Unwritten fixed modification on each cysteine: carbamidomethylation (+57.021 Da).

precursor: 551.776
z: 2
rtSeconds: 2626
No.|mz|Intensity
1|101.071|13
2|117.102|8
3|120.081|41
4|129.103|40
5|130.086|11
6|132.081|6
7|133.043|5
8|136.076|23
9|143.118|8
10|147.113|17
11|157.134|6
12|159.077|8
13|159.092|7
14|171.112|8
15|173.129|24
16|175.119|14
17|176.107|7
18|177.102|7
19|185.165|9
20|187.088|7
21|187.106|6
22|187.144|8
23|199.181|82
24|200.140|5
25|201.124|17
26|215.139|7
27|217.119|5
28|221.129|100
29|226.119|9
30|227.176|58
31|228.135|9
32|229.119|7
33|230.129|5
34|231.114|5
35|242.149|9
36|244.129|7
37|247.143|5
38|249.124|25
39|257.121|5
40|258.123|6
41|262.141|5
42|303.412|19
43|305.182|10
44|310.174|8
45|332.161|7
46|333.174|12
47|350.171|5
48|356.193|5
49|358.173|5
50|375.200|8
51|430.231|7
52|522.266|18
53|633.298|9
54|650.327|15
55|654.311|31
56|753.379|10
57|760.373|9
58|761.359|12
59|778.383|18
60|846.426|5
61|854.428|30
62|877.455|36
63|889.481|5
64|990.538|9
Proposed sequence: TFTVTGYADK
P(correct): 99%
Could also be: -
Mods: none
Elemental formula: C50H75N11O17
Monoisotopic mass: 1101.5342 Da
Share of listed intensity explained: 39%
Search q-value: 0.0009
Residues the ladder does not order: T1-F2, T5-Y7
What each peak is: immonium F (120.081) | y1-H2O+ (129.103) | y1-NH3+ (130.086) | immonium Y (136.076) | y1+ (147.113) | a2+ (221.129) | b2-H2O+ (231.114) | y2-H2O+ (244.129) | b2+ (249.124) | y2+ (262.141) | b3-H2O+ (332.161) | y3+ (333.174) | b3+ (350.171) | y6+ (654.311) | y7+ (753.379) | y8+ (854.428)

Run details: Peptides were produced with trypsin as the protease. Fragmentation used: HCD.